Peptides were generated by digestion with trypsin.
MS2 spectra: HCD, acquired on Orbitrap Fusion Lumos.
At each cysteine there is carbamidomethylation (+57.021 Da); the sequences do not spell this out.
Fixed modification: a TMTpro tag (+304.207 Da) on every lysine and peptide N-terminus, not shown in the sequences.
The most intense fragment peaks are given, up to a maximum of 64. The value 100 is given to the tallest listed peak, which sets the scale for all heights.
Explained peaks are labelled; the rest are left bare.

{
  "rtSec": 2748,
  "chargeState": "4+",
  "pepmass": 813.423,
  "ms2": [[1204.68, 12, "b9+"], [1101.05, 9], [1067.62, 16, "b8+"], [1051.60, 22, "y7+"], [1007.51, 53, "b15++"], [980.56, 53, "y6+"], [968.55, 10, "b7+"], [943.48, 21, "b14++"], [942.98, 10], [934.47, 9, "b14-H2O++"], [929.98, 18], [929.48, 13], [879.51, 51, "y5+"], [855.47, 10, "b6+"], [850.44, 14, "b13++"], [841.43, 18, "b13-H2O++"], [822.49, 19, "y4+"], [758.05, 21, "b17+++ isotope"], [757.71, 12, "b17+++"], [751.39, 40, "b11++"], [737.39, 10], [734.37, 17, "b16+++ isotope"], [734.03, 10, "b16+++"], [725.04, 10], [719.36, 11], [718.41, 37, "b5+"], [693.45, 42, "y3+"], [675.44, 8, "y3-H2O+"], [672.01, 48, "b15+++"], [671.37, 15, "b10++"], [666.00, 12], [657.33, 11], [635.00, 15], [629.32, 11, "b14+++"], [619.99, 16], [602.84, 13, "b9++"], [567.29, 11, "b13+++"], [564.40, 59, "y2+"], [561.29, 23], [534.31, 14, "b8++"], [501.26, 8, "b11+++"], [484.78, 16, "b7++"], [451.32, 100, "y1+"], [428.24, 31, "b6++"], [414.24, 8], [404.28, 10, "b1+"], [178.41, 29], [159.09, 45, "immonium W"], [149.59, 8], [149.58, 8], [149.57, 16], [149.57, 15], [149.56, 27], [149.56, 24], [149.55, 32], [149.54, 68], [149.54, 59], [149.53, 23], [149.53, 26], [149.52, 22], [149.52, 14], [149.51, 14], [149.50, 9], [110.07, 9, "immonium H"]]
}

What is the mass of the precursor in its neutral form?
3249.663 Da, i.e. (m/z − 1.00728) × 4.

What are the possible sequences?
VAAGDHLVHHCPTWQWATGEELK - very high

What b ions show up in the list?
b1, b5, b6, b7, b8, b9, b10, b11, b13, b14, b15, b16 and b17.